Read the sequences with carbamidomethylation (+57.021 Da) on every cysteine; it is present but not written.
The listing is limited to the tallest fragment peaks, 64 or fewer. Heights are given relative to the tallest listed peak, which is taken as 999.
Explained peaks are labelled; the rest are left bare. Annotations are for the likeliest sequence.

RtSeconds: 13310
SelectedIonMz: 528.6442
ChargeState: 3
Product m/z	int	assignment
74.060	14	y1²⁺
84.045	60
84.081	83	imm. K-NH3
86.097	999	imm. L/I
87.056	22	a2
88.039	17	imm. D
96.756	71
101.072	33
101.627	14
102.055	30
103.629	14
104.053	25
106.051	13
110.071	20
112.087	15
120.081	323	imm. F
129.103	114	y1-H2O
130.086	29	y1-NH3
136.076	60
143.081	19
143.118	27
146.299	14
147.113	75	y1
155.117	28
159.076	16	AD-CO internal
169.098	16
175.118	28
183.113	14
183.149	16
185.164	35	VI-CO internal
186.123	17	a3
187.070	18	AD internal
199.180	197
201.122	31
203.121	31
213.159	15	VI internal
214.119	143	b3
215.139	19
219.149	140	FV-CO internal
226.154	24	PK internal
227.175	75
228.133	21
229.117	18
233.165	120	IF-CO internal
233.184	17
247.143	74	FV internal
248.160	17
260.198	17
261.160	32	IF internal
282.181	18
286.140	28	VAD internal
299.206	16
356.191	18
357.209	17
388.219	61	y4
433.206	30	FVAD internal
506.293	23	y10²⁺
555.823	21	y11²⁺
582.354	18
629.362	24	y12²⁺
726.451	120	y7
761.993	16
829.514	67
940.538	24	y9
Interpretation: GGVIFVADVPKLPSGK
Chance of being right: 0.99
Matched intensity: 70%
Cleavages seen: 8 of 15
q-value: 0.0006
Protein match: 4-coumarate--CoA ligase (TRIADDRAFT_37979, B3S1W0)
Measured neutral mass: 1582.911 Da

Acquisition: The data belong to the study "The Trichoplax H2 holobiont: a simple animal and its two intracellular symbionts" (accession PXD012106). Origin (species): Trichoplax sp. H2. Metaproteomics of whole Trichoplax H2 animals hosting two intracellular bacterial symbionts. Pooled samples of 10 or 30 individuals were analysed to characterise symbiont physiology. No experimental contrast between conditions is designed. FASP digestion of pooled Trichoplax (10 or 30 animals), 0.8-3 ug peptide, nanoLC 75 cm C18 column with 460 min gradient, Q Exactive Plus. Recorded for this sample: material: whole animals. Proteolytic enzyme: trypsin. Fragmentation by HCD.